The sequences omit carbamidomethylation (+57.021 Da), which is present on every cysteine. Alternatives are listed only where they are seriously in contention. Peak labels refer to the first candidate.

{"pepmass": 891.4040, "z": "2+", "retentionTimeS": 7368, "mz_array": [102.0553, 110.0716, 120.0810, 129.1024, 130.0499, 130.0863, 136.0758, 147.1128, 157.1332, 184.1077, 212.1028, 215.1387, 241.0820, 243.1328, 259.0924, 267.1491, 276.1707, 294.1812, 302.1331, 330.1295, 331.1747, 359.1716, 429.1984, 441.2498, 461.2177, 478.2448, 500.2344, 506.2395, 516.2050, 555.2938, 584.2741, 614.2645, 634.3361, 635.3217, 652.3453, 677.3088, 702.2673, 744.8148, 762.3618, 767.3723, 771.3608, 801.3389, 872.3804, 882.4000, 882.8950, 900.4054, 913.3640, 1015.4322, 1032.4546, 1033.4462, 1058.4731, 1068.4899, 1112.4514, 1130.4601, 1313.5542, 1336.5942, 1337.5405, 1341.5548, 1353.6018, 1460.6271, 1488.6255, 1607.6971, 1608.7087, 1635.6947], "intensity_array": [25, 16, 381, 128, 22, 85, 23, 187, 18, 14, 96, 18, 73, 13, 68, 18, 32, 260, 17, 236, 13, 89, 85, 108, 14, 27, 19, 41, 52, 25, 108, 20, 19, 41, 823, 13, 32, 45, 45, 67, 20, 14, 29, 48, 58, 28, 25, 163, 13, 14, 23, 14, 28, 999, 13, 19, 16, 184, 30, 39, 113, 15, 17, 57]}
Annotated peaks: 147.1128 = y1, 294.1812 = y2, 441.2498 = y3, 555.2938 = y4, 652.3453 = y5, 767.3723 = y6, 882.4000 = y7, 584.2741 = y9++, 1353.6018 = y11, 677.3088 = y11++, 762.3618 = y13++, 130.0499 = b1, 259.0924 = b2, 330.1295 = b3, 429.1984 = b4, 500.2344 = b5, 771.3608 = b7, 900.4054 = b8, 1015.4322 = b9, 1130.4601 = b10, 614.2645 = b11++, 1341.5548 = b12, 1488.6255 = b13, 744.8148 = b13++, 1635.6947 = b14, 129.1024 = y1-H2O, 130.0863 = y1-NH3, 276.1707 = y2-H2O, 635.3217 = y5-NH3, 241.0820 = b2-H2O, 1112.4514 = b10-H2O, 102.0553 = a1, 302.1331 = a3, 1313.5542 = a12, 1460.6271 = a13, 1607.6971 = a14, 882.8950 = prec-NH3++, 184.1077 = int(PN-CO), 212.1028 = int(PN), 359.1716 = int(PNF), 506.2395 = int(PNFF), 516.2050 = int(DRED), 120.0810 = imm. F, 1608.7087 = a14 isotope
Candidate: [+42.0106]-SEAVADREDDPNFFK
Confidence in the match: high
Mods: acetylation on the N-terminus; Formula: C77H112N20O29; Precursor mass error: +1.7 ppm; Explained intensity: 93%; Protein: Glutamate dehydrogenase 1, mitochondrial (GLUD1, P00367); Location: 54-68; Species: Homo sapiens; Order not shown by the fragments: none

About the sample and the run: This sample is of Homo sapiens origin. Sample conditions: method: Q Exactive, LC-MS/MS. Fragmentation technique: HCD.